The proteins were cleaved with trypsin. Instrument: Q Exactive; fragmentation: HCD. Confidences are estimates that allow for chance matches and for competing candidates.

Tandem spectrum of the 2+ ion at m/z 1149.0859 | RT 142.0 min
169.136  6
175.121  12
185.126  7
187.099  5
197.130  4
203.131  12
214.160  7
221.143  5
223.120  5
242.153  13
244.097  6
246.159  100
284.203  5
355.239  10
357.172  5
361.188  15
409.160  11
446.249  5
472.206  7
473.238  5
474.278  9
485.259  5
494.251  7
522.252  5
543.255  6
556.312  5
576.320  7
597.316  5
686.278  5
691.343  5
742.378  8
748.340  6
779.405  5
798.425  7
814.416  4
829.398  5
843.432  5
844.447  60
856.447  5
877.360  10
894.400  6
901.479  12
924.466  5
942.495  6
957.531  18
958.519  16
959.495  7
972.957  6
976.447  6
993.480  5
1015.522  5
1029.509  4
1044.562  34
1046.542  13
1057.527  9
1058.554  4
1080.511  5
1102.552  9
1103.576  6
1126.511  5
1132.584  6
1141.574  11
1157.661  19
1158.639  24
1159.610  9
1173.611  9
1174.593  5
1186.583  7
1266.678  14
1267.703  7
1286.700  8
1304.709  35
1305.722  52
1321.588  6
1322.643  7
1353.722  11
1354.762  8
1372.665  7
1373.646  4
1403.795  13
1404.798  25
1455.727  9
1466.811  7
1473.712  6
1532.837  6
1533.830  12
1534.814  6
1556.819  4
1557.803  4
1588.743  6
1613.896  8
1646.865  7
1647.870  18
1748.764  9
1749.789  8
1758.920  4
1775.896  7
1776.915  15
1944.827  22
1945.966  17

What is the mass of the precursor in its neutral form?
2296.157 Da, the result of (m/z minus 1.00728) times 2.

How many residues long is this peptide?
It contains 20 residues.

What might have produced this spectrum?
GMYGIENEVFLSLPC(+57.02)ILN(+0.98)AR
ID confidence: 99%

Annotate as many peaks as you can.
175.121,y1 +R
246.159,y2 +A
361.188,y3 +N(+0.98)
474.278,y4 +L
844.447,y7 +PC(+57.02)I
957.531,y8 +L
1044.562,y9 +S
1157.661,y10 +L
1304.709,y11 +F
1403.795,y12 +V
1532.837,y13 +E
1646.865,y14 +N
409.160,b4
522.252,b5 +I
1286.700,y11-18
1046.542,y18-17^2
877.360,b8-17
1322.643,b12-18
494.251,a5
472.206,internal-ENEV
1305.722,y11 M+1